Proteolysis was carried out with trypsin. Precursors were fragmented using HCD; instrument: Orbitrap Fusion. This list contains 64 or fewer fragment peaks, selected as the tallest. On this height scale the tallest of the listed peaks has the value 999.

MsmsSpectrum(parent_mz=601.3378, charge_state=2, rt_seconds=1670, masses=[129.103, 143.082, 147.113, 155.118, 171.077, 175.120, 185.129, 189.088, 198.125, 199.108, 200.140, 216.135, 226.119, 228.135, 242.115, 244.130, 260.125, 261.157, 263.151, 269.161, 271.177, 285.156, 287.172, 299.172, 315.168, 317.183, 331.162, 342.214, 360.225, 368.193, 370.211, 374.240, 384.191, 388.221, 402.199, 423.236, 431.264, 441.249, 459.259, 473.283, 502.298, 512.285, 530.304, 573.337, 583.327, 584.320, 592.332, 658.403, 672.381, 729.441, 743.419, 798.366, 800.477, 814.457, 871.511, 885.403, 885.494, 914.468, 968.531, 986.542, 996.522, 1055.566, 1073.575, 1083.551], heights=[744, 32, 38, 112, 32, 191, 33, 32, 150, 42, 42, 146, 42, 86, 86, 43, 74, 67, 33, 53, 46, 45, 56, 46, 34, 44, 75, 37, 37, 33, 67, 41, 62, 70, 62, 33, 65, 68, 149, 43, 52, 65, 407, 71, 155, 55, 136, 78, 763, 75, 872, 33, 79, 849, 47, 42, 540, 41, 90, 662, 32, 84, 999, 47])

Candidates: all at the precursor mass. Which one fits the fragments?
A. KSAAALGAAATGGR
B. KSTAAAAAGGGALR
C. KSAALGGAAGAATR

Answer: B
Ion matches (b and y): 5 for A, 14 for B and 5 for C.

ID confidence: near certain, 99%
Ions assigned:
mz,ion
175.12,y1+
473.28,y5+
530.30,y6+
672.38,y8+
743.42,y9+
814.46,y10+
885.49,y11+
986.54,y12+
1073.58,y13+
216.14,b2+
317.18,b3+
388.22,b4+
459.26,b5+
914.47,b12+
271.18,y2-NH3+
342.21,y3-NH3+
584.32,y7-NH3+
968.53,y12-H2O+
1055.57,y13-H2O+
198.13,b2-H2O+
199.11,b2-NH3+
299.17,b3-H2O+
370.21,b4-H2O+
441.25,b5-H2O+
512.29,b6-H2O+
583.33,b7-H2O+
360.23,a4+
431.26,a5+
592.33,precursor-H2O++
143.08,int AA
171.08,int ST-H2O
185.13,int AL
189.09,int ST
226.12,int TAA-H2O
242.12,int STA-H2O
244.13,int TAA
260.13,int STA
285.16,int AAAA
315.17,int TAAA
331.16,int STAA